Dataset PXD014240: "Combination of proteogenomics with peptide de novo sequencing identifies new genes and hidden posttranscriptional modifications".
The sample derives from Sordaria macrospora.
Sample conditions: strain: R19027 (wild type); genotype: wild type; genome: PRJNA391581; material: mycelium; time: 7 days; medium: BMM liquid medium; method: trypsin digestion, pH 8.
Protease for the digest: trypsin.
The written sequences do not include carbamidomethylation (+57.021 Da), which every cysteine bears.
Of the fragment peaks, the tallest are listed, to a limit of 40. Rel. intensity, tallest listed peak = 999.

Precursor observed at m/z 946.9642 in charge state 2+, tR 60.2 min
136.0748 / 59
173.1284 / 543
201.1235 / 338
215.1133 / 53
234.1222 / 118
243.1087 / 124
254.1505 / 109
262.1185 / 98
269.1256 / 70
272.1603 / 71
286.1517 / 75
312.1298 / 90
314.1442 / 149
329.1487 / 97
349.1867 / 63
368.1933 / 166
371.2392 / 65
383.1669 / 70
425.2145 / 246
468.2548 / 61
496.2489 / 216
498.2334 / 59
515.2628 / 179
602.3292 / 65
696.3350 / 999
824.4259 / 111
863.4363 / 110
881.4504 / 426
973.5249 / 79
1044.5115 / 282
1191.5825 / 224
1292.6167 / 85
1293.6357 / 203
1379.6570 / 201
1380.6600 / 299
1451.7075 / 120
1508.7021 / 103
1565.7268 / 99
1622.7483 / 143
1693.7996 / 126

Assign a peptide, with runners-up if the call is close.
SIAGGGASTFYGKPGVNFY
Est. probability: 99%

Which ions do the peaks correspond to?
136.0748 [Imm-Y], 173.1284 [a2], 201.1235 [b2], 234.1222 [internal NF-CO], 243.1087 [internal AGGG], 254.1505 [b3-H2O], 262.1185 [internal NF], 272.1603 [b3], 329.1487 [y2], 349.1867 [internal YGK], 368.1933 [b5-H2O], 425.2145 [b6-H2O], 496.2489 [b7-H2O], 515.2628 [internal PGVNF], 696.3350 [y6], 824.4259 [y7], 881.4504 [y8], 1044.5115 [y9], 1191.5825 [y10], 1292.6167 [y11], 1379.6570 [y12], 1380.6600 [y12 iso1]

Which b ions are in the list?
b2 and b3.

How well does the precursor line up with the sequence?
The theoretical m/z is 946.9625, which gives an error of +1.8 ppm.